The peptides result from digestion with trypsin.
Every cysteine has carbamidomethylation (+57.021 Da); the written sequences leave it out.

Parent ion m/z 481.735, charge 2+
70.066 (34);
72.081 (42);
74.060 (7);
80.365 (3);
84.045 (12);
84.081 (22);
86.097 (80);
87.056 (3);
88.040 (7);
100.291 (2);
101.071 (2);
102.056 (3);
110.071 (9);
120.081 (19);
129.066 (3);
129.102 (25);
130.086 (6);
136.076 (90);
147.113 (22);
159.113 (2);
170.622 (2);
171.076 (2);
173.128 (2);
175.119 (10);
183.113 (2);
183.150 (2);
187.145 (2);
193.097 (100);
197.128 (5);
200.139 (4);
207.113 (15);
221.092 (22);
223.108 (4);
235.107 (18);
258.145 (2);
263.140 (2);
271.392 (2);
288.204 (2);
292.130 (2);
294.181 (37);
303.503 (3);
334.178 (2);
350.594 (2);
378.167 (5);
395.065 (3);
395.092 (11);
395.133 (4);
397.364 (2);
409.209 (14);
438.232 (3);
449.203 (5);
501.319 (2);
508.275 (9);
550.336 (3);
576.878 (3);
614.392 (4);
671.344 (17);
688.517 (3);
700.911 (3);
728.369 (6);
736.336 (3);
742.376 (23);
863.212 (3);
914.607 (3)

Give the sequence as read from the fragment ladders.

The precursor ion at m/z 481.735 carries charge 2+, so its neutral mass is 961.455 Da.

y ladder, starting at 19.018 for water plus a proton, read from the C-terminus:
y1 147.113: +128.095 = K
y2 294.181: +147.068 = F
y3 409.209: +115.028 = D
y4 508.275: +99.066 = V
y5 671.344: +163.069 = Y
y6 742.376: +71.032 = A
How far from the last y ion to MH+? 220.09 = a gap that could be G + Y

Stepping through the b ions from the N-terminus, beginning from a proton (1.007):
b2 221.092: +220.085 = a gap that could be G + Y
b3 292.130: +71.038 = A

Result: <220.085>AYVDFK, incomplete where a mass is shown.

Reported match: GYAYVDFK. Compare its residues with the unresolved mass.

GY accounts for the 220.085 gap (calc. 220.085).
Whole peptide: calculated 961.455 Da, measured 961.455.

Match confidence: 99%
Peak labels: 193.097 a2 | 136.076 immonium Y | 72.081 immonium V | 294.181 y2 | 129.102 y1-18 | 742.376 y6 | 221.092 b2 | 147.113 y1 | 84.081 immonium K-17 | 120.081 immonium F | 235.107 int YA | 671.344 y5 | 207.113 int YA-28 | 409.209 y3 | 508.275 y4 | 88.040 immonium D | 130.086 y1-17 | 378.167 int YVD | 449.203 int AYVD | 292.130 b3 | 334.178 int AYV | 263.140 int YV